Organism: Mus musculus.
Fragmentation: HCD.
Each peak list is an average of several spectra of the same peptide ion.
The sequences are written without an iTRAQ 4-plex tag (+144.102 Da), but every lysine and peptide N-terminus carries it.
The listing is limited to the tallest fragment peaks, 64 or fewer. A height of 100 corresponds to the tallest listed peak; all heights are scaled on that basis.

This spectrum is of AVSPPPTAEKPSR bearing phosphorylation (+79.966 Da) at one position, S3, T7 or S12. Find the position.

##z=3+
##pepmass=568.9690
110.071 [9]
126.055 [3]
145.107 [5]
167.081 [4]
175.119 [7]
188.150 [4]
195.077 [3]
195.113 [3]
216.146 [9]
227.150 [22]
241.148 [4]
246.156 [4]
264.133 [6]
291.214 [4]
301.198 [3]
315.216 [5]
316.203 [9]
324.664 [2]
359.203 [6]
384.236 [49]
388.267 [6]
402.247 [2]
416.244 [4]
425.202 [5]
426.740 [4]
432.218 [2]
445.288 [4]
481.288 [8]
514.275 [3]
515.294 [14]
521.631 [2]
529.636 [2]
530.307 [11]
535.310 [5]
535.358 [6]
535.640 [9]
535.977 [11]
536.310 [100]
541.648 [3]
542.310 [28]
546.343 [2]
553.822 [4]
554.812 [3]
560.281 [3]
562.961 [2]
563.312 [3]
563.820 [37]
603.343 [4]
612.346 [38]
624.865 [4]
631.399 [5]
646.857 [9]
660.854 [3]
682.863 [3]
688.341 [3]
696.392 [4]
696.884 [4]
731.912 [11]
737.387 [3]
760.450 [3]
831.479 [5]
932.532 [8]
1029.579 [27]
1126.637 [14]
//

Evidence: y9++ at 563.820, y10++ at 612.346 and y8 at 1029.579. Fits S3. Does not fit T7. The signal assigned to y9++ at 563.820, y10++ at 612.346 and y8 at 1029.579 is compatible with S3 and not with S12. The modification is assigned to S3: AVS[Phospho]PPPTAEKPSR.

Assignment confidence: near certain, 99%
Fragment annotation: y1 at 175.12, y3 at 359.20, y4 at 631.40, y4++ at 316.20, y5 at 760.45, y6 at 831.48, y6++ at 416.24, y7 at 932.53, y8 at 1029.58, y8++ at 515.29, y9 at 1126.64, y9++ at 563.82, y10++ at 612.35, b1 at 216.15, b2 at 315.22, y9-H2O++ at 554.81, y10-H2O++ at 603.34, y11-H3PO4++ at 646.86, y12-H3PO4++ at 696.39, b3-H3PO4 at 384.24, b4-H3PO4 at 481.29, b10-H3PO4++ at 624.87, a1 at 188.15, precursor-H3PO4+++ at 536.31, precursor-H2O+++ at 562.96, int. PP at 195.11, int. EK at 402.25, tag ion at 145.11, y12-H3PO4++ 13C at 696.88